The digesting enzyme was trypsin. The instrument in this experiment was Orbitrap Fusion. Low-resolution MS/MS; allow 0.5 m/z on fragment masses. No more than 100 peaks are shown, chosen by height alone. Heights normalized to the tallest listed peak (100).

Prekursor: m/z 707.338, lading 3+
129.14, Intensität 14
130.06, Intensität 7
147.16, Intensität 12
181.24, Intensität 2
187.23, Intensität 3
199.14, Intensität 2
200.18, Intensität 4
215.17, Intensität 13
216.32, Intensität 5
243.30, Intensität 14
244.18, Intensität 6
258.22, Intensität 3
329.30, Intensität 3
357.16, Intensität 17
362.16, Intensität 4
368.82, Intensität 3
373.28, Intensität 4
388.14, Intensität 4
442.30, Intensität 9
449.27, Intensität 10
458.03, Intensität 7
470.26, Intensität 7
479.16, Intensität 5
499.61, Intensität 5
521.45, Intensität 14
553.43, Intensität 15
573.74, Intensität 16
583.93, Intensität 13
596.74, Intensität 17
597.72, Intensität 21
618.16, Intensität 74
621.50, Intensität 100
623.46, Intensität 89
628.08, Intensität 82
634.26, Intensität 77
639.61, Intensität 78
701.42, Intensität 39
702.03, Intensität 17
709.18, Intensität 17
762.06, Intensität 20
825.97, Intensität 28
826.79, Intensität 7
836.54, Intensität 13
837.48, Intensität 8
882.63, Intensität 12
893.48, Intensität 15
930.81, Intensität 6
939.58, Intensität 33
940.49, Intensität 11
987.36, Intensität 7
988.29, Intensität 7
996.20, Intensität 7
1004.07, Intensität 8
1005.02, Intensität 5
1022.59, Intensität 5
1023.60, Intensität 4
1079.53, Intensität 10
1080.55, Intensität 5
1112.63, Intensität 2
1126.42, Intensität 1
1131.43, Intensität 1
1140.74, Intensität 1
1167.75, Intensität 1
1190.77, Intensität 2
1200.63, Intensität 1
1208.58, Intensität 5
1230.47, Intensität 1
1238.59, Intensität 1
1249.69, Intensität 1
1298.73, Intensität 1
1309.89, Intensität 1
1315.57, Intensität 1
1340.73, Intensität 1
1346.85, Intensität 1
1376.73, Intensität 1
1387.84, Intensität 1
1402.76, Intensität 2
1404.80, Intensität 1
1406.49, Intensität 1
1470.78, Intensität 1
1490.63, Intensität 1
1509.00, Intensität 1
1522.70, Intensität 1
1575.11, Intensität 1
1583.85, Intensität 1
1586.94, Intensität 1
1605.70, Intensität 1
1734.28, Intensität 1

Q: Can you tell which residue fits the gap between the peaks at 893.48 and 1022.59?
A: The distance between the peaks is 129.11, which fits the residue mass of glutamate (E), 129.04.

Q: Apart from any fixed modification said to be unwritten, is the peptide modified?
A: No, none to report.

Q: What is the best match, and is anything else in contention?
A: IENLKGEKEGEGEEESSQK - high, 99%

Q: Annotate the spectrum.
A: 147.16 y1+, 362.16 y3+, 449.27 y4+, 893.48 y8+, 1022.59 y9+, 1079.53 y10+, 1208.58 y11+, 1522.70 y14+, 762.06 y14++, 825.97 y15++, 882.63 y16++, 939.58 y17++, 1004.07 y18++, 243.30 b2+, 357.16 b3+, 470.26 b4+, 521.45 b9++, 987.36 b18++, 129.14 y1-H2O+, 258.22 y2-NH3+, 215.17 a2+, 329.30 a3+, 442.30 a4+, 634.26 b12-H2O++ or b12-NH3++, 836.54 y7+ or b15++, 701.42 p-H2O+++, 1080.55 y10+ 13C

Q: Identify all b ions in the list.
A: b2, b3, b4, b9 and b18.

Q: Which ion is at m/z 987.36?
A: Identity of m/z 987.36: b18++ - the first 18 residues (IENLKGEKEGEGEEESSQ), charge 2+.

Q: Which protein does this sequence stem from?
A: Tripeptidyl-peptidase 2 (TPP2, F4JVN6), residues 1270 to 1288 (not unique: other genes encoding it, 3).